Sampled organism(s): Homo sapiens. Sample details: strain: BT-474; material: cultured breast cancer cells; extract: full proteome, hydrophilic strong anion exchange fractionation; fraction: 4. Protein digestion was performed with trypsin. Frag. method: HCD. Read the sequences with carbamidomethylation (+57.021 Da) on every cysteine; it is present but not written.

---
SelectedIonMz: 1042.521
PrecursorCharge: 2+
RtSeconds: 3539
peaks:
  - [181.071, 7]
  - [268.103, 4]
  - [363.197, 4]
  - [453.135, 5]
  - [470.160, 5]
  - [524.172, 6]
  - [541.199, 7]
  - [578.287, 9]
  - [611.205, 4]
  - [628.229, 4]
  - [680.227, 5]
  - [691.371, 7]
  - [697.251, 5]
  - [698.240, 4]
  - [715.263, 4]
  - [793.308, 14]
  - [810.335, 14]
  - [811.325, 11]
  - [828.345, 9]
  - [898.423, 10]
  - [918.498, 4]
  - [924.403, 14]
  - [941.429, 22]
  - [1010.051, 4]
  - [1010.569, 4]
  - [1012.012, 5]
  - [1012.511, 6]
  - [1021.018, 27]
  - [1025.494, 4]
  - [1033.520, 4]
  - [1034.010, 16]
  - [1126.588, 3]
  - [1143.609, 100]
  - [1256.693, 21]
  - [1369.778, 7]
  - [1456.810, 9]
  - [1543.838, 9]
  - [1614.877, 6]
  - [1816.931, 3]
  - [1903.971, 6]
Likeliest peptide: [Carbamyl]-HSSDASSLLPQNILSQTSR
Reliability: 0.99
Alternatives: nothing close
Modified residues: carbamylation on the N-terminus
Chemical formula: C85H142N28O33
Intensity explained: 70%
Neutral mass: 2083.027 Da
Explained peaks: 1143.609 = y10, 941.429 = b9, 1256.693 = y11, 1034.010 = precursor-NH3++, 810.335 = b8-H2O, 1543.838 = y14, 578.287 = y5, 828.345 = b8, 1456.810 = y13, 691.371 = y6, 1369.778 = y12, 181.071 = b1, 541.199 = b5, 1903.971 = y18, 1614.877 = y15, 697.251 = b7-H2O, 470.160 = b4, 628.229 = b6, 715.263 = b7, 1033.520 = precursor-H2O++, 363.197 = y3, 268.103 = b2, 918.498 = y8, 1816.931 = y17, 1126.588 = y10-NH3